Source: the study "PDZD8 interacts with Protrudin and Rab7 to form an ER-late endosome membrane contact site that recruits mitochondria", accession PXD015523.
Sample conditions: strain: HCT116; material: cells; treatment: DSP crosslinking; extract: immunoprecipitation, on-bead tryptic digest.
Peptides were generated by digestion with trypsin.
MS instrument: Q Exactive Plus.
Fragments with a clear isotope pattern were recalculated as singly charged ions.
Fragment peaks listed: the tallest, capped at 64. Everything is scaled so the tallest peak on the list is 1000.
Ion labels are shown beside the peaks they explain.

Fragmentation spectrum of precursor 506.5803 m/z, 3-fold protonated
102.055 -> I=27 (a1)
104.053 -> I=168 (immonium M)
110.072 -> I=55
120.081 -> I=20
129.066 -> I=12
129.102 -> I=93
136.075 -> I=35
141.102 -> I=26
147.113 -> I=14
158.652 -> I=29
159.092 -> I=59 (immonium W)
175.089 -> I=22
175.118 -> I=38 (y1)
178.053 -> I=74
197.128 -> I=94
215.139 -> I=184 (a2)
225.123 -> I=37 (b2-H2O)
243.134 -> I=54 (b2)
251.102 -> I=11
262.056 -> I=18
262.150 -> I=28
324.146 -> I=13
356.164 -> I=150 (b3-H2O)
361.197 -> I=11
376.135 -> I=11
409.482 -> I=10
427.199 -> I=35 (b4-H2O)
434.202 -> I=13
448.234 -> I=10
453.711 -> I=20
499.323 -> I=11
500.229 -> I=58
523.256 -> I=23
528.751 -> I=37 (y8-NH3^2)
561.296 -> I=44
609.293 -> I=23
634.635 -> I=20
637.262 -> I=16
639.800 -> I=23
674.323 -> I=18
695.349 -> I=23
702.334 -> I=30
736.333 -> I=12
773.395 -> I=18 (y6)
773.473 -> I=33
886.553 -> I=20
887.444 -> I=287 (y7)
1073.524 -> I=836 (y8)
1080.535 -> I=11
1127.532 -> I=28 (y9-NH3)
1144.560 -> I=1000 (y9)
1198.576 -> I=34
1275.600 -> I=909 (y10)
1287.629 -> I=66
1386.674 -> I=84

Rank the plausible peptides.
ELMAWNQAENRR
Reliability: 0.99

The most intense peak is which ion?
The m/z 1144.560 peak is y9, meaning the last 9 residues (AWNQAENRR), charge 1+.

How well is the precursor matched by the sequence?
Calculation gives m/z 506.5808, hence an error of -0.9 ppm.